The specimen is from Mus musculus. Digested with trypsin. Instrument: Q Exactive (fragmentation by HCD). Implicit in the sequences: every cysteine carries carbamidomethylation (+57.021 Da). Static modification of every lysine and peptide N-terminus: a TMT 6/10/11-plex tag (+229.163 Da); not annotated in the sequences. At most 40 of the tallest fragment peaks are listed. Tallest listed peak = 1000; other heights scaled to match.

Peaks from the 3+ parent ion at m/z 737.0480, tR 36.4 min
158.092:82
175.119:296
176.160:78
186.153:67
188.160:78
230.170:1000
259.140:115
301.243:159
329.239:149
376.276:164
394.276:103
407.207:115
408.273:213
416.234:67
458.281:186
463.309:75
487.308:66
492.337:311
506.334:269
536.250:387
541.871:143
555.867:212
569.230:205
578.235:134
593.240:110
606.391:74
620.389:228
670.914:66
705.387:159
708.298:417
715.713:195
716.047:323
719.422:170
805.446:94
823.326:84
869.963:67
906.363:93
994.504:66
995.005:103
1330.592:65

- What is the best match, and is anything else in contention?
  VEKPVVEM[Oxidation]DGDEMTR
Match probability: 0.99

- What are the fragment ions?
  175.119 y1 | 407.207 y3 | 536.250 y4 | 708.298 y6 | 823.326 y7 | 329.239 b1 | 458.281 b2 | 408.273 b3^2+ | 506.334 b5^2+ | 555.867 b6^2+ | 620.389 b7^2+ | 158.092 y1-17 | 259.140 y2-17 | 906.363 y8-64 | 1330.592 y12-64 | 301.243 a1 | 715.713 parent-64^3+ | 487.308 internal EK | 230.170 intact tag | 716.047 parent-64^3+ M+1

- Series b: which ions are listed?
  b1, b2, b3, b5, b6 and b7.